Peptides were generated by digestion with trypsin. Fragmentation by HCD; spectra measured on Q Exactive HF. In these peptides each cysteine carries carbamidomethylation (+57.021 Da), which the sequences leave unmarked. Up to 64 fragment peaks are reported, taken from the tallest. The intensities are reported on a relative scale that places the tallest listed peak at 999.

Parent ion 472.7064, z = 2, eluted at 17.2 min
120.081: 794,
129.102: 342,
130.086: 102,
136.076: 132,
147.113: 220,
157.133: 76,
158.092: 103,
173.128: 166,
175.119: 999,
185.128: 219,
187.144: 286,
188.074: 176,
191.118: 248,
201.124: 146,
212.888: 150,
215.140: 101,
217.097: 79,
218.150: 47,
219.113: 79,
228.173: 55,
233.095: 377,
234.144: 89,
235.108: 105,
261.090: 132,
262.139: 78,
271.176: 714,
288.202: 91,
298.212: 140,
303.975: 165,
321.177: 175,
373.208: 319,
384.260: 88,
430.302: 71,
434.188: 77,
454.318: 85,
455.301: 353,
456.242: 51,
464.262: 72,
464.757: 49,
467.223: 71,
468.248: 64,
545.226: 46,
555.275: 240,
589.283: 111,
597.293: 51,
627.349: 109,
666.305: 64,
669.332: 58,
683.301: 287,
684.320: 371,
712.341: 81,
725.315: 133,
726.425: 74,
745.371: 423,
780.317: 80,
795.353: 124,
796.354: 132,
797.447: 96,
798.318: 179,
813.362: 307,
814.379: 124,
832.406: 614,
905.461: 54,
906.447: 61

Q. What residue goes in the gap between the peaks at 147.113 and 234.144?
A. Delta = 87.031; match: serine (S) (residue mass 87.032).

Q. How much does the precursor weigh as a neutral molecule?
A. The value is 943.398 Da, the product of (m/z − 1.00728) and 2.

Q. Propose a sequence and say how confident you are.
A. MEESFSSK
Match confidence: 99%

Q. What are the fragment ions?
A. 120.081: F immonium; 129.102: y1-18; 130.086: y1-17; 147.113: y1; 233.095: a2; 234.144: y2; 261.090: b2; 321.177: y3; 468.248: y4; 555.275: y5; 666.305: y6-18; 684.320: y6; 795.353: y7-18; 813.362: y7